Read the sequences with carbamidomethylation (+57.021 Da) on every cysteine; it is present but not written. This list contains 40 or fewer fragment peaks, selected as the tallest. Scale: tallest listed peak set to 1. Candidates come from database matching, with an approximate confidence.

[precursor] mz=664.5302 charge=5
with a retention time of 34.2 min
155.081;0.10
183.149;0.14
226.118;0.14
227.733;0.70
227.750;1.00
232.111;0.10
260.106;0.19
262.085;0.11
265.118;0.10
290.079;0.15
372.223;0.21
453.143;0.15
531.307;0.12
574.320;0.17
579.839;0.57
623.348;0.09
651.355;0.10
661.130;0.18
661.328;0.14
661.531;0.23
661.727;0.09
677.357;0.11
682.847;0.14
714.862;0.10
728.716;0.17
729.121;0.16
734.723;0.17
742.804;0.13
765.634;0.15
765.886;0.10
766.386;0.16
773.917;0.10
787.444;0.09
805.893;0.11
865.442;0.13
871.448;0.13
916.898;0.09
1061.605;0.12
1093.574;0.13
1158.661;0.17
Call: VCEYVGTLEHTHFSDGLSQPPLTIHQPQK
Match probability: 60%
Annotated peaks: 232.11 a2 | 260.11 b2 | 372.22 y3 | 453.14 internal CEY | 531.31 y9 2+ | 579.84 y10 2+ | 661.13 parent-NH3 5+ | 661.33 parent-NH3 5+ isotope | 661.53 parent-NH3 5+ 2nd isotope | 661.73 parent-NH3 5+ 3rd isotope | 677.36 y18 3+ | 916.90 b16 2+ | 1061.61 y9 | 1158.66 y10

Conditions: Proteins were digested with trypsin. Peptide fragmentation: HCD.